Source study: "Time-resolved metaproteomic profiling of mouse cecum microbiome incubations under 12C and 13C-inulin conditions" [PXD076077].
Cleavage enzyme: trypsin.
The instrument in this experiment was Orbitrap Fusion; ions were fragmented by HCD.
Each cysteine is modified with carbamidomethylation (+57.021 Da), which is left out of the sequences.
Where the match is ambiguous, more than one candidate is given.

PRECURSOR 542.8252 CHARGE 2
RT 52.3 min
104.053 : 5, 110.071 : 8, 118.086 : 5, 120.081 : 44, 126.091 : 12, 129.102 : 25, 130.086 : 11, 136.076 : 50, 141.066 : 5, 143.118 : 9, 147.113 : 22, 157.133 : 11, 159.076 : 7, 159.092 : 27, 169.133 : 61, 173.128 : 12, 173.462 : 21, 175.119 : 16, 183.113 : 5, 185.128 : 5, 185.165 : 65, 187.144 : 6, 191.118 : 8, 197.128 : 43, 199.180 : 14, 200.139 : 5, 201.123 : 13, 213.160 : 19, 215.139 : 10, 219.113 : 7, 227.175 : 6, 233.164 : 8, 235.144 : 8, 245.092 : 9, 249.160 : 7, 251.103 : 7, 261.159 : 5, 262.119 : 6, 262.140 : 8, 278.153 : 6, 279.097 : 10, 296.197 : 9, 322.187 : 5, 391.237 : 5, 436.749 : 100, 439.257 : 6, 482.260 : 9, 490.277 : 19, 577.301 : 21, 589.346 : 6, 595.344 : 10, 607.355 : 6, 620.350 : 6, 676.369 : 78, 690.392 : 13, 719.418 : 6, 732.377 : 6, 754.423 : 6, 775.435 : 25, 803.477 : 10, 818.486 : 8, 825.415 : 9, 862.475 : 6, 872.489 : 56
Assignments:
y1: 147.113
y2: 278.153
y3: 391.237
y5: 577.301
y6: 676.369
y7: 775.435
y8: 872.489
y8(2+): 436.749
b2: 213.160
y1-H2O: 129.102
y1-NH3: 130.086
a2: 185.165
int(VPV): 296.197
int(PVVGE): 482.260
int(PVVGEI): 595.344
immonium M: 104.053
Candidate: LVPVVGEIMK
Posterior probability: 0.99
Modifications: none; Molecular formula: C50H89N11O13S; Calculated monoisotopic mass: 1083.6362 Da; Matched intensity: 44%; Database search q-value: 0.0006; Observed mass: 1083.636 Da; Stretches of unproven order: L1-V2, G6-E7